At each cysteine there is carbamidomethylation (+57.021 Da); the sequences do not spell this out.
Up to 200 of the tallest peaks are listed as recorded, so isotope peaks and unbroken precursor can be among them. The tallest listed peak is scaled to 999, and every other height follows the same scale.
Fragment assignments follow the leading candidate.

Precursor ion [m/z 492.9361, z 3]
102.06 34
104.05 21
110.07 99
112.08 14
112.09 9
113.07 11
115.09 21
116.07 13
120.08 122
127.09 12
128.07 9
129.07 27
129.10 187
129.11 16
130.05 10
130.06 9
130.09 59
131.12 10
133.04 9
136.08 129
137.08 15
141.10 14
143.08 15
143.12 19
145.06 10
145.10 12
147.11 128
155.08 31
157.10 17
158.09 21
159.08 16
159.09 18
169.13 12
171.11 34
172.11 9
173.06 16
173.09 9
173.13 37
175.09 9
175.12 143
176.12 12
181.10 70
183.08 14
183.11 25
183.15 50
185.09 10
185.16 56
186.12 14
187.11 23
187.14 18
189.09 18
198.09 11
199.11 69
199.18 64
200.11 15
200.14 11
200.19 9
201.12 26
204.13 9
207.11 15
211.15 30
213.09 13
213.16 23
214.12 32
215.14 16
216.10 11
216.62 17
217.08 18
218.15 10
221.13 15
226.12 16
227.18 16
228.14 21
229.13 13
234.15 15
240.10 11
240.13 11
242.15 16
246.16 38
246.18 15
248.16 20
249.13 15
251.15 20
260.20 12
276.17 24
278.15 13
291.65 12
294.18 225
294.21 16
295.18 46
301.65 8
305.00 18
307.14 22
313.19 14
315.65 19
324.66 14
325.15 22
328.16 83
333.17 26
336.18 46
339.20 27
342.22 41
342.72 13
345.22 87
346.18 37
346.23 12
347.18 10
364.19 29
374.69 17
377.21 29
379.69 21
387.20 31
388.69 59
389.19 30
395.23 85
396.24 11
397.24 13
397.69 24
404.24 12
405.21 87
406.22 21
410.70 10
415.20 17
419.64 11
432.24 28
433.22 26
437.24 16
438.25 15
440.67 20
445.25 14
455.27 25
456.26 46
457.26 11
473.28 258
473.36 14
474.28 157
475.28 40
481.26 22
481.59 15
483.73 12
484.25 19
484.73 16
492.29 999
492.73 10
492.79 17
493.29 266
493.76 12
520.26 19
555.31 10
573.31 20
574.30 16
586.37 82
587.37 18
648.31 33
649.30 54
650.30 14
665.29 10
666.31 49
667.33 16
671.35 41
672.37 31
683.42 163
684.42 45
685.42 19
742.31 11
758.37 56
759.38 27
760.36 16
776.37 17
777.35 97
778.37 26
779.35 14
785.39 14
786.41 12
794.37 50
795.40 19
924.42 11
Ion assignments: 175.12 [y1+] | 246.16 [y2+] | 345.22 [y3+] | 473.28 [y4+] | 586.37 [y5+] | 683.42 [y6+] | 342.22 [y6++] | 200.11 [b2+] | 313.19 [b3+] | 666.31 [b6+] | 794.37 [b7+] | 397.69 [b7++] | 158.09 [y1-NH3+] | 229.13 [y2-NH3+] | 455.27 [y4-H2O+] | 456.26 [y4-NH3+] | 574.30 [y10-NH3++] | 183.08 [b2-NH3+] | 432.24 [b4-H2O+] | 433.22 [b4-NH3+] | 216.62 [b4-H2O++] | 520.26 [b5-NH3+] | 648.31 [b6-H2O+] | 649.30 [b6-NH3+] | 324.66 [b6-H2O++] | 325.15 [b6-NH3++] | 776.37 [b7-H2O+] | 777.35 [b7-NH3+] | 388.69 [b7-H2O++] | 172.11 [a2+] | 339.20 [int QPL] | 102.06 [imm. E] | 110.07 [imm. H] | 112.09 [imm. R-NH3] | 129.11 [imm. R] | 176.12 [y1+ isotope] | 342.72 [y6++ isotope] | 346.23 [y3+ isotope] | 389.19 [b7-H2O++ isotope] | 457.26 [y4-NH3+ isotope] | 587.37 [y5+ isotope] | 650.30 [b6-NH3+ isotope] | 684.42 [y6+ isotope] | 685.42 [y6+ 2nd isotope]
Best match: QALHSEQPLQVAR
Est. probability: 99%
Molecular formula: C63H105N21O20
Calculated monoisotopic mass: 1475.7845 Da
Error: +1.3 ppm
Explained intensity: 27%
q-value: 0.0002
Precursor neutral mass: 1475.786 Da
Residues the ladder does not order: Q1-A2, H4-E6

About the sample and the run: Enzyme: trypsin. MS2 spectra: HCD, acquired on Q Exactive HF-X.